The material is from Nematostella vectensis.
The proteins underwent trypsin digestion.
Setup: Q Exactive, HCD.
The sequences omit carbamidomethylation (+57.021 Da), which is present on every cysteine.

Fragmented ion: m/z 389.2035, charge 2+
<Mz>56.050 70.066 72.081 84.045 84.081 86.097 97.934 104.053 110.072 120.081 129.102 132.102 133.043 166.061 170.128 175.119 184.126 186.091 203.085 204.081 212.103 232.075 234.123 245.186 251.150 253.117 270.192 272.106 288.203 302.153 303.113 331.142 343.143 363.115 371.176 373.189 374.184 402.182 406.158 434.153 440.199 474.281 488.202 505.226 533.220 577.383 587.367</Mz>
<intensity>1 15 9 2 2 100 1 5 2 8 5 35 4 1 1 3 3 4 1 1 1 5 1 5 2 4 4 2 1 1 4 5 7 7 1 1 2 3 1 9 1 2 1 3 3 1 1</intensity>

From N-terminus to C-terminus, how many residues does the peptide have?
Residue count: 7.

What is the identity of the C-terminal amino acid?
Leucine or isoleucine [L/I].

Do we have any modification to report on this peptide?
None to report.

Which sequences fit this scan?
1. MACAVLL, 90%

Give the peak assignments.
- y1, 132.10
- y2, 245.19
- b2, 203.09
- b3, 363.12
- b4, 434.15
- b5, 533.22
- a4, 406.16
- a5, 505.23
- int AC-CO, 204.08
- int AC, 232.08
- int ACA, 303.11
- int CAV, 331.14
- int ACAV, 402.18
- imm. V, 72.08
- imm. L/I, 86.10
- imm. M, 104.05
- imm. C(cam), 133.04

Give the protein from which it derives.
Vitellogenin (NEMVEDRAFT_v1g205229, A7S177), residues 632 to 638.

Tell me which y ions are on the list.
y1 and y2.

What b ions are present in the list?
b2, b3, b4 and b5.

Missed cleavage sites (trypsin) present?
None.